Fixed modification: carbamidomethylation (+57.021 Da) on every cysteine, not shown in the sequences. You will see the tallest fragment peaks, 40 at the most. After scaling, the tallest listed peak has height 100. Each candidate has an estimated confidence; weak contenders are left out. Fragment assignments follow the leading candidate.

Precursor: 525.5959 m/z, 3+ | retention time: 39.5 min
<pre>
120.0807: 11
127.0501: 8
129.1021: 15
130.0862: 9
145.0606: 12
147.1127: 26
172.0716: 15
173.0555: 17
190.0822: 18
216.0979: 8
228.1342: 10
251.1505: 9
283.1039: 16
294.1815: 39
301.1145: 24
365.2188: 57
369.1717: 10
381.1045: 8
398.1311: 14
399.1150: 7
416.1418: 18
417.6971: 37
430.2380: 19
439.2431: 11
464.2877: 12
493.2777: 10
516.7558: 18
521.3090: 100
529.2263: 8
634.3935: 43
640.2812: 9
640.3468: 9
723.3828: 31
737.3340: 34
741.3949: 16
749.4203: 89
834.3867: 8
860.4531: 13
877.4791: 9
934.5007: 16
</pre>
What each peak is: {"y9+": 640.2812, "y10+": 737.3340, "y10++": 369.1717, "y11+": 834.3867, "y11++": 417.6971, "b2+": 251.1505, "b4+": 493.2777, "b5+": 640.3468, "b6+": 741.3949, "b6-H2O+": 723.3828, "internal GGG": 172.0716, "immonium F": 120.0807}
Possible identities:
* HLEIFTPPGGGGHGGAA: 90%
Formula: C70H103N21O21
Mass error: +1.4 ppm
Backbone bonds with an ion: 6 of 16
Protein: Forkhead box protein K2 (FOXK2, Q01167)
Species: Homo sapiens
Specificity: one end was not made by the enzyme

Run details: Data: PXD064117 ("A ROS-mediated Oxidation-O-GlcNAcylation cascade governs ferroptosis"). The sample originates from Homo sapiens. Recorded for this sample: material: immunoprecipitated FOXK2 protein; extract: FOXK2 immunoprecipitation, S-Trap digest. Cleaved with trypsin. Which instrument and fragmentation? Orbitrap Fusion Lumos and HCD.